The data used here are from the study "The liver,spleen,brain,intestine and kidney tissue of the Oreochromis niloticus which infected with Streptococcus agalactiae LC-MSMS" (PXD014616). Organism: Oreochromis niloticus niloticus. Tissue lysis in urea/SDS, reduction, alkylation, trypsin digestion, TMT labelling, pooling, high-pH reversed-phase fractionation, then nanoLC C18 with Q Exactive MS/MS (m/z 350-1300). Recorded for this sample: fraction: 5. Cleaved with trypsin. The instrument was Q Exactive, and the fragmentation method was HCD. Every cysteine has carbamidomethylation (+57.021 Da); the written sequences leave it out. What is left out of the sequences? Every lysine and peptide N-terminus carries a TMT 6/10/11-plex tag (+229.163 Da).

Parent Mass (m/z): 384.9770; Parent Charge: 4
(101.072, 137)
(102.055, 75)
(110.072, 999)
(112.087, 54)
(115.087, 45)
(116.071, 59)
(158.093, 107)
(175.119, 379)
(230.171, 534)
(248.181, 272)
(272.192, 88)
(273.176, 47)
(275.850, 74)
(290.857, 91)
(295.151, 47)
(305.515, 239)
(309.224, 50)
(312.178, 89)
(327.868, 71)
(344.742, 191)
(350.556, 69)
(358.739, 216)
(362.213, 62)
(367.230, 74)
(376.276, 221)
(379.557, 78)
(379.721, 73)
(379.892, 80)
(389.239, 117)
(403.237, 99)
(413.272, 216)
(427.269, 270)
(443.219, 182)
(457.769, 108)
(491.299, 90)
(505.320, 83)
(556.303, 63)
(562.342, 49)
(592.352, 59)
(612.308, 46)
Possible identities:
1. EKHQIMHR - 99%
PTMs: only the fixed ones | Formula: C61[13C]8H115N19[15N]2O16S | Precursor mass error: +1.8 ppm | Intensity explained: 56% | Precursor neutral mass: 1535.879 Da
Assigned peaks:
101.072	imm. Q
102.055	imm. E
110.072	imm. H
112.087	imm. R-NH3
158.093	y1-NH3
175.119	y1
230.171	tag ion
295.151	y2-NH3
312.178	y2
327.868	b4+++
358.739	b2++
427.269	b3++
443.219	y3
491.299	b4++
556.303	y4